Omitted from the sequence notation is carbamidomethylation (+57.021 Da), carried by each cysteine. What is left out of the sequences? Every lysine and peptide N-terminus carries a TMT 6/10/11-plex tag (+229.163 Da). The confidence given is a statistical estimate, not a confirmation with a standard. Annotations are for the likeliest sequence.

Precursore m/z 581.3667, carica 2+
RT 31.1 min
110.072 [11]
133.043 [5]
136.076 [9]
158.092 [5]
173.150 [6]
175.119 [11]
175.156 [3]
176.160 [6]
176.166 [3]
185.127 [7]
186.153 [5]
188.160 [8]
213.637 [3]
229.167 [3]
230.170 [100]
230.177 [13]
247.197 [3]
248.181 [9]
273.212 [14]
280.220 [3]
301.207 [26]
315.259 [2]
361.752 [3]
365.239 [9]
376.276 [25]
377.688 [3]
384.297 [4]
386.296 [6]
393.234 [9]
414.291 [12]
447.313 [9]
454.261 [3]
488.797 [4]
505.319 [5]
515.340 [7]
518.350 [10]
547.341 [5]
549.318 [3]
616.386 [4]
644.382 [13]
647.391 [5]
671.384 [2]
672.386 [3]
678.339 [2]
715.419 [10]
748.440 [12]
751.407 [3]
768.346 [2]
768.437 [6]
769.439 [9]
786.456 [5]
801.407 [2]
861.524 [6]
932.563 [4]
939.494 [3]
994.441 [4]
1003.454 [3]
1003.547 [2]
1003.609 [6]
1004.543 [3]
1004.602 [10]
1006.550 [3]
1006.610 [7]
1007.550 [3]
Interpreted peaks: 376.276 -> y1 +K | 447.313 -> y2 +A | 518.350 -> y3 +A | 647.391 -> y4 +E | 748.440 -> y5 +T | 861.524 -> y6 +I | 301.207 -> b1 +A | 414.291 -> b2 +I | 515.340 -> b3 +T | 644.382 -> b4 +E | 715.419 -> b5 +A | 786.456 -> b6 +A | 273.212 -> a1 | 386.296 -> a2 | 616.386 -> a4 | 230.170 -> intact tag
Candidate: AITEAAK - 99%
Modifications: only the fixed ones
Formula: C46[13C]8H94N10[15N]2O15
Theoretical neutral mass: 1160.7171 Da
Precursor mass error: +1.5 ppm
Matched intensity: 52%
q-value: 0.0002
Organism: Homo sapiens
Observed mass: 1160.719 Da
Order not fixed by the main ion series: none

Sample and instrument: Sample: Homo sapiens. Sample conditions: run type: fraction series; material: cells; fraction: 4. Proteins were proteolysed with trypsin. Instrument and fragmentation method: Q Exactive HF, HCD.